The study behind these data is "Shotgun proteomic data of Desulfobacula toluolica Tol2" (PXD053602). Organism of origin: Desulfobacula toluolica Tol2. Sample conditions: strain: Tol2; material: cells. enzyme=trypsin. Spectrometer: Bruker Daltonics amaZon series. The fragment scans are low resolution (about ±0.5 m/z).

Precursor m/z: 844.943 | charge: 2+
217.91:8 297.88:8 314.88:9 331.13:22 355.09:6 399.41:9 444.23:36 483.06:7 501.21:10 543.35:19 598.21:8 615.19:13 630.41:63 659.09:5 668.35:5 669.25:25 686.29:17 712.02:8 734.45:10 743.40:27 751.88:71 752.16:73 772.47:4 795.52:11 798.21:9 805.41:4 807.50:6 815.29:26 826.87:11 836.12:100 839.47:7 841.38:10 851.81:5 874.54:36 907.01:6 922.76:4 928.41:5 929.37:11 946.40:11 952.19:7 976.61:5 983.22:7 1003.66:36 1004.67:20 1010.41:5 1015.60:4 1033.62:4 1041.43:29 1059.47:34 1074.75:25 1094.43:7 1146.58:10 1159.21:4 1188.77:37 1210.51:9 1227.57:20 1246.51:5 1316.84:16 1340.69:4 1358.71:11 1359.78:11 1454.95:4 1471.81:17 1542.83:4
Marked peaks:
ion	m/z
y2 +AK	217.91
y3 +L	331.13
y4 +L	444.23
y5 +V	543.35
y6 +S	630.41
y7 +L	743.40
y8 +M	874.54
y9 +E	1003.66
y10 +A	1074.75
y11 +N	1188.77
y12 +Q	1316.84
y12²⁺	659.09
y13²⁺ +W	752.16
y14²⁺ +S	795.52
b4	501.21
b5 +N	615.19
b6 +A	686.29
b7 +E	815.29
b8 +M	946.40
b9 +L	1059.47
b10 +S	1146.58
b12 +VL	1358.71
b13 +L	1471.81
b14 +A	1542.83
b3-H2O	355.09
b4-H2O	483.06
b5-NH3	598.21
b6-H2O	668.35
b6-NH3	669.25
b7-NH3	798.21
b8-H2O	928.41
b8-NH3	929.37
b9-H2O	1041.43
b11-H2O	1227.57
b12-H2O	1340.69
precursor-H2O²⁺	836.12
y9 isotope	1004.67
b12 isotope	1359.78
Candidate sequences:
1. VSWQNAEMLSVLLAK: 0.99
PTMs: none
Chemical formula: C76H125N19O22S
Share of listed intensity explained: 78%
Cleavages seen: 14 of 14
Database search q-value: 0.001
From protein: PyrH: uridylate kinase (Uridine monophosphate kinase) (pyrH, K0NBW4)
Position in protein: 113-127
Observed mass: 1687.871 Da